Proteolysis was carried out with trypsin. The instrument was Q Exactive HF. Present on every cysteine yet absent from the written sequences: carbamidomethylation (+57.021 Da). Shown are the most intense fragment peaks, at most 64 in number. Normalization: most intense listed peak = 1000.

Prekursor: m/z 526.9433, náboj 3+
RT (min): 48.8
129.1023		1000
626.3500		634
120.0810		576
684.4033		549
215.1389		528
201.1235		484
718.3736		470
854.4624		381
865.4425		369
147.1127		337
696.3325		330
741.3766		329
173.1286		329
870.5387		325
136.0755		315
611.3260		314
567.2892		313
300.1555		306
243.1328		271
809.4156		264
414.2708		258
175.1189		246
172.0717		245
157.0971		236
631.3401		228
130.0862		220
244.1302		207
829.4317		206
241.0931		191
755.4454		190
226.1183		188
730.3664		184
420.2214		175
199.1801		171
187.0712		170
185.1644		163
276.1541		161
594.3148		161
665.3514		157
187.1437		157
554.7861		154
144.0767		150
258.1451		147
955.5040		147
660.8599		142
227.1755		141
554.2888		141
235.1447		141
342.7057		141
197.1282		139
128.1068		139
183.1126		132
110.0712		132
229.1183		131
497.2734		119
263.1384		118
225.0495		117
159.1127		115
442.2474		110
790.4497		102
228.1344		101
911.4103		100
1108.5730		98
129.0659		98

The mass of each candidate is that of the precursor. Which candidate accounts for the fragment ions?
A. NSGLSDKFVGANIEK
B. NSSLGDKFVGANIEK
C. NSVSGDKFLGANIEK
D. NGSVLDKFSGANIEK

Answer: D
b and y ions that find a matching peak: 4 for A, 3 for B, 3 for C and 11 for D.

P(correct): 0.99
Peak annotations:
- imm. F, 120.08
- y1-H2O, 129.10
- y1-NH3, 130.09
- a2, 144.08
- y1, 147.11
- b2, 172.07
- int GSV-H2O, 226.12
- b3-H2O, 241.09
- int GSV, 244.13
- y2-H2O, 258.15
- y2, 276.15
- int KFSG, 420.22
- y9^2+, 497.27
- y10^2+, 554.79
- y11^2+, 611.33
- y6, 631.34
- y12^2+, 660.86
- y7, 718.37
- y8, 865.44
- y10, 1108.57